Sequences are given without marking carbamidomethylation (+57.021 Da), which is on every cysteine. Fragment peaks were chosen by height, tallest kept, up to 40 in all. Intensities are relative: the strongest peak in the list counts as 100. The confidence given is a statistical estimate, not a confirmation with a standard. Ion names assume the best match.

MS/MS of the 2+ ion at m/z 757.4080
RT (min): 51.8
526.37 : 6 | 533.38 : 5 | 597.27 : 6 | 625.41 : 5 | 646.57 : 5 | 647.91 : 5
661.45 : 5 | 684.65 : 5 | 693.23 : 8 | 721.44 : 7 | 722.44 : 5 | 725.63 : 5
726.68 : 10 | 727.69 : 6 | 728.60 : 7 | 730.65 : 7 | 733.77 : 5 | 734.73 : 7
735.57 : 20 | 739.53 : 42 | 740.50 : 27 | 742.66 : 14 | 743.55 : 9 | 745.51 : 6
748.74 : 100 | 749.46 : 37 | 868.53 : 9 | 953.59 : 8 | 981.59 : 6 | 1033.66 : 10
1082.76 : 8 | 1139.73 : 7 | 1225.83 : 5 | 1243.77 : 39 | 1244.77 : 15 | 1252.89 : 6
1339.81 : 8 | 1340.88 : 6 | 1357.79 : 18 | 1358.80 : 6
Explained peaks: 748.74 (precursor-H2O++) | 1243.77 (y12) | 1357.79 (y13) | 1244.77 (y12 isotope) | 1033.66 (y10) | 868.53 (b8) | 1339.81 (b13) | 1082.76 (b10) | 953.59 (a9) | 1139.73 (b11) | 1252.89 (b12) | 981.59 (b9) | 1358.80 (y13 isotope) | 646.57 (y6) | 533.38 (y5) | 1225.83 (y12-H2O) | 625.41 (b6)
Sequence: RNPIGSENITGISR
Probability correct: 0.99
Mods: none
Calculated monoisotopic mass: 1512.8009 Da
Precursor error: +0.4 ppm
Intensity explained: 50%
Cleavages seen: 10 of 13
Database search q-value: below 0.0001
Protein's organism: Staphylococcus aureus
Neutral mass: 1512.801 Da

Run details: Sample species: Staphylococcus aureus subsp. aureus str. Newman. For digestion, trypsin was used. Ion dissociation was performed by CID. Expect fragment mass errors of up to 0.5 m/z.